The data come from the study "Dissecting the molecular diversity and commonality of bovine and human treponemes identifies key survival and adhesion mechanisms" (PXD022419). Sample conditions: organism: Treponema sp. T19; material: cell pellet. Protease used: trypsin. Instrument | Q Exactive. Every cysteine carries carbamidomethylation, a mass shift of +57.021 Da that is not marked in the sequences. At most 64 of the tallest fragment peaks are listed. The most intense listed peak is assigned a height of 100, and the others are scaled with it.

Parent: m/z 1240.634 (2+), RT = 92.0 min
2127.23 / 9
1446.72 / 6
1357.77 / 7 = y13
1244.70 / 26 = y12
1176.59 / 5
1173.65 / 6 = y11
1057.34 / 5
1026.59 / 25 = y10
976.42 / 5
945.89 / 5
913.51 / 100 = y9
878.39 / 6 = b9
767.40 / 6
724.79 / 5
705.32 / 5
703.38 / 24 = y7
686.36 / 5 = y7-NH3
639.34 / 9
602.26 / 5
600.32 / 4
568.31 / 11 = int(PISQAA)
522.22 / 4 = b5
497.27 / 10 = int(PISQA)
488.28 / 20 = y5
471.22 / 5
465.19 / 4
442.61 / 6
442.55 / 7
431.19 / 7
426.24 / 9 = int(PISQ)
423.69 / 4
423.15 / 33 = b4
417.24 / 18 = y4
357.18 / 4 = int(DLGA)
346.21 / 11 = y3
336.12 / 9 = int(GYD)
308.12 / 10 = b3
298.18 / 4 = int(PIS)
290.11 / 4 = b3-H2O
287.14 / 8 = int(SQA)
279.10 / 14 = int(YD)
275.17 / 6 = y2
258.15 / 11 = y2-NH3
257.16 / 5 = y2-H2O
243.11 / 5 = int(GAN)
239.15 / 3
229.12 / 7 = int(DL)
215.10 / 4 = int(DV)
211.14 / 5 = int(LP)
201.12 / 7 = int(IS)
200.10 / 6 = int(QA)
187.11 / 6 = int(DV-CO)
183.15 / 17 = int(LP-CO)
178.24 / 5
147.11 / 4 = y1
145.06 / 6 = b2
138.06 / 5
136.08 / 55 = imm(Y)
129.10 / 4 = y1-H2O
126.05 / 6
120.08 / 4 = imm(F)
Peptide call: SGYDVDLGANMIAFLPISQAAAQK
Certainty: confident, 99%
PTMs: none
Calculated monoisotopic mass: 2479.2417 Da
Matched intensity: 82%